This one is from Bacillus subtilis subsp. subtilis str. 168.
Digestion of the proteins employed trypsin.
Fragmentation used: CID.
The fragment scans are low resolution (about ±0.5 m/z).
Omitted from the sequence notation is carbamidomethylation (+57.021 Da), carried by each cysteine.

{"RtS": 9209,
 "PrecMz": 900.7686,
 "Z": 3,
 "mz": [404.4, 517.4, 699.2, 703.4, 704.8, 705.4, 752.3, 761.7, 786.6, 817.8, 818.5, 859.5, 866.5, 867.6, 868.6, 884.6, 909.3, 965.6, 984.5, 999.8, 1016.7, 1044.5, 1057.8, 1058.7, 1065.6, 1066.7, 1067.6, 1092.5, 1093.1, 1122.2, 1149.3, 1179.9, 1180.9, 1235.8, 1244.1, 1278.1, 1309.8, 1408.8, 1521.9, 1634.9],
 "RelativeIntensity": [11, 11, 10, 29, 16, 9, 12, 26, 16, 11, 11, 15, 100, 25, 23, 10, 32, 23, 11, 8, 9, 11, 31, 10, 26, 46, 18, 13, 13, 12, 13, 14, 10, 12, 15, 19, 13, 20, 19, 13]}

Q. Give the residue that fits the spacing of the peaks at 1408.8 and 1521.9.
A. The gap is 113.1, which matches leucine or isoleucine (L/I), residue mass 113.1.

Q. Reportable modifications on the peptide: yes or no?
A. No, none to report.

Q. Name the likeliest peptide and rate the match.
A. FSDDSAETNVNEVLITVYDALQEK, probability 99%

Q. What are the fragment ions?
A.
m/z 404.4: y3
m/z 517.4: y4
m/z 703.4: y6
m/z 704.8: b13 2+
m/z 752.3: b7
m/z 866.5: y7
m/z 909.3: b17-H2O 2+
m/z 965.6: y8
m/z 999.8: b18 2+
m/z 1066.7: y9 or b10
m/z 1092.5: b20 2+
m/z 1149.3: b21 2+
m/z 1179.9: y10
m/z 1180.9: y10 13C
m/z 1309.8: b12
m/z 1408.8: b13
m/z 1521.9: b14
m/z 1634.9: b15 or y14

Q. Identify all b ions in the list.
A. b7, b12, b13, b14, b18, b20 and b21.

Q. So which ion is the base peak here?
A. Assignment for m/z 866.5: y7, i.e. the last 7 residues (YDALQEK), charge 1+.

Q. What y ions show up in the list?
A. y3, y4, y6, y7, y8 and y10.